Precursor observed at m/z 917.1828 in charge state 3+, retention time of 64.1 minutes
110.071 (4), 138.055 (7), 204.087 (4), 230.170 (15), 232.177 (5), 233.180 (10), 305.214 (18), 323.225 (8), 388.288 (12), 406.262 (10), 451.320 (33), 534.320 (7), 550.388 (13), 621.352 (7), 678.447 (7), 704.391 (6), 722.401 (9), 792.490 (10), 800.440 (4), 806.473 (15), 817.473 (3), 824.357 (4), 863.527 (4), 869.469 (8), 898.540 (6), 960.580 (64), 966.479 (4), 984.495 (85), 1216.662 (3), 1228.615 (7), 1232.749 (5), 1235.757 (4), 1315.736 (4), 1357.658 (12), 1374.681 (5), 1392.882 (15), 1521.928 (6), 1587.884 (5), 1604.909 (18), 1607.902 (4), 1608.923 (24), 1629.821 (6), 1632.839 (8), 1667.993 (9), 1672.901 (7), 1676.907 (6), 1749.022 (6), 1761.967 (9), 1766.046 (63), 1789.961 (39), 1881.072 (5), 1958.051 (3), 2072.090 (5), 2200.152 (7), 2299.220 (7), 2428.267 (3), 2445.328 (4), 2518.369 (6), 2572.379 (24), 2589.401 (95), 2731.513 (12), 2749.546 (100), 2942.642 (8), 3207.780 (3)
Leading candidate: (+304.21)-TQSTFDPFEK(+304.21)PANQVK(+304.21) (0.99)
Mods: a TMTpro tag on the N-terminus, a TMTpro tag on K10 and a TMTpro tag on K16 | Monoisotopic mass: 2748.5268 Da | Precursor error: -0.1 ppm | Intensity explained: 63% | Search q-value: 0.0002 | Protein: Cyclin-dependent kinase 14 (Cdk14, A0A8I6A7V5) | Species: Rattus norvegicus | Observed mass: 2748.527 Da | Order not fixed by the main ion series: P7-F8
Peak annotations:
110.071 4 unknown
138.055 7 unknown
204.087 4 unknown
230.170 15 unknown
232.177 5 unknown
233.180 10 unknown
305.214 18 intact tag
323.225 8 unknown
388.288 12 unknown
406.262 10 b1+
451.320 33 y1+
534.320 7 b2+
550.388 13 y2+
621.352 7 b3+
678.447 7 y3+
704.391 6 b4-H2O+
722.401 9 b4+
792.490 10 y4+
800.440 4 unknown
806.473 15 internal PFEK(+304.21)
817.473 3 unknown
824.357 4 unknown
863.527 4 y5+
869.469 8 b5+
898.540 6 unknown
960.580 64 y6+
966.479 4 b6-H2O+
984.495 85 b6+
1216.662 3 unknown
1228.615 7 b8+
1232.749 5 unknown
1235.757 4 unknown
1315.736 4 unknown
1357.658 12 b9+
1374.681 5 unknown
1392.882 15 y7+
1521.928 6 y8+
1587.884 5 unknown
1604.909 18 unknown
1607.902 4 unknown
1608.923 24 unknown
1629.821 6 unknown
1632.839 8 unknown
1667.993 9 unknown
1672.901 7 unknown
1676.907 6 unknown
1749.022 6 y10-NH3+
1761.967 9 a10+
1766.046 63 y10+
1789.961 39 b10+
1881.072 5 y11+
1958.051 3 b12+
2072.090 5 b13+
2200.152 7 b14+
2299.220 7 b15+
2428.267 3 unknown
2445.328 4 unknown
2518.369 6 unknown
2572.379 24 unknown
2589.401 95 unknown
2731.513 12 unknown
2749.546 100 precursor+
2942.642 8 unknown
3207.780 3 unknown

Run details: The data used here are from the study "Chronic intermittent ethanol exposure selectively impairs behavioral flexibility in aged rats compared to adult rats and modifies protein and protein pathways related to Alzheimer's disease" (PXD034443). Derived from Rattus norvegicus. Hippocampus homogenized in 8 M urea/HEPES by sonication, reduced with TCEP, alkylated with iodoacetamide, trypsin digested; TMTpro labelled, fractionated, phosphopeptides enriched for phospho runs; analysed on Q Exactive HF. The sample: material: hippocampus; time: aged (70 weeks old at start); tmt mix: ethanol gavage and water gavage rats; fraction: 8. Digestion of the proteins employed trypsin. Instrument | Q Exactive HF.